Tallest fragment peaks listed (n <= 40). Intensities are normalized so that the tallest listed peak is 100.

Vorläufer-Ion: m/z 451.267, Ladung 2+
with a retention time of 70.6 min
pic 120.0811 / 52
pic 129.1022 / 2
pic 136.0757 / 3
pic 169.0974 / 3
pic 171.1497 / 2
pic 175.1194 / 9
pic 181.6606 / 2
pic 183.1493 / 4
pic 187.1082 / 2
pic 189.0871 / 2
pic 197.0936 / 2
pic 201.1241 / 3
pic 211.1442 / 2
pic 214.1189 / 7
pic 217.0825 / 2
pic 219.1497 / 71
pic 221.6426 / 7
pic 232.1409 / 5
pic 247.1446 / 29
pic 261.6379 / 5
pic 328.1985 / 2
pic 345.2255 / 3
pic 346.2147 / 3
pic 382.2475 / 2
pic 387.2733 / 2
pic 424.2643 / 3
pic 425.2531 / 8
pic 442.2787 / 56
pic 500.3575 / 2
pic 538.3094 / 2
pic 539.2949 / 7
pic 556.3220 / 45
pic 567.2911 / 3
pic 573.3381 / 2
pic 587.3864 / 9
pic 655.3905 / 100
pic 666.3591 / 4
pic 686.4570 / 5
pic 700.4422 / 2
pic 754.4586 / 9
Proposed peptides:
* FVVNPIGR	almost certain, 99%
PTMs: none | Formula: C42H68N12O10 | Calculated mass: 900.5181 Da | Bond coverage: 7 of 7 | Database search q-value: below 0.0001 | Protein match: Conserved protein (Rv1871c, P95144) | Taxon: Mycobacterium tuberculosis | Neutral mass: 900.519 Da | Order not shown by the fragments: none
Labelled peaks:
y1	175.1194
y2	232.1409
y3	345.2255
y4	442.2787
y4 2+	221.6426
y5	556.3220
y6	655.3905
y6 2+	328.1985
y7	754.4586
b2	247.1446
b3	346.2147
y4-H2O	424.2643
y4-NH3	425.2531
b5-H2O	539.2949
a2	219.1497
int(PI-CO)	183.1493
int(PI)	211.1442
int(VN)	214.1189
imm(F)	120.0811

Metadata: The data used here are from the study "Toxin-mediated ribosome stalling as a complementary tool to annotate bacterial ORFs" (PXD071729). The sample comes from Mycobacterium tuberculosis H37Rv. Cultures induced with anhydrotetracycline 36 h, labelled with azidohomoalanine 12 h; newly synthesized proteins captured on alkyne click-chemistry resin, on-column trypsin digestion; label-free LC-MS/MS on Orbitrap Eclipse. Digestion: trypsin. Analysis was carried out on Orbitrap Eclipse.